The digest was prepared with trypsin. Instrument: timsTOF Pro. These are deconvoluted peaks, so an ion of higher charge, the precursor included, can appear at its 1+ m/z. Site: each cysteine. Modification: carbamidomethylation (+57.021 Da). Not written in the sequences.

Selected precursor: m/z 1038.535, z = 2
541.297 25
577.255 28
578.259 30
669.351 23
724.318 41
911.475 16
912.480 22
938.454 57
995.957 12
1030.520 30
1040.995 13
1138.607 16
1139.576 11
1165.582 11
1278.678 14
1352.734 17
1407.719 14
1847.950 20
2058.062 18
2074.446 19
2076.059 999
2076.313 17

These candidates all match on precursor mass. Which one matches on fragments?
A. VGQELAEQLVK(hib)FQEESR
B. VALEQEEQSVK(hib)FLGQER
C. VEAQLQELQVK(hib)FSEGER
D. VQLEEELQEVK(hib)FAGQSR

Best fit: C
Matches (b and y ions) = 0 for A, 1 for B, 12 for C and 0 for D.

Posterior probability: 0.90
Peak labels: 541.297 (b5), 577.255 (y5), 669.351 (b6), 724.318 (y6), 911.475 (b8), 938.454 (y7), 1138.607 (b10), 1165.582 (y9), 1278.678 (y10), 1352.734 (b11), 1407.719 (y11), 1847.950 (y15), 2076.059 (prec)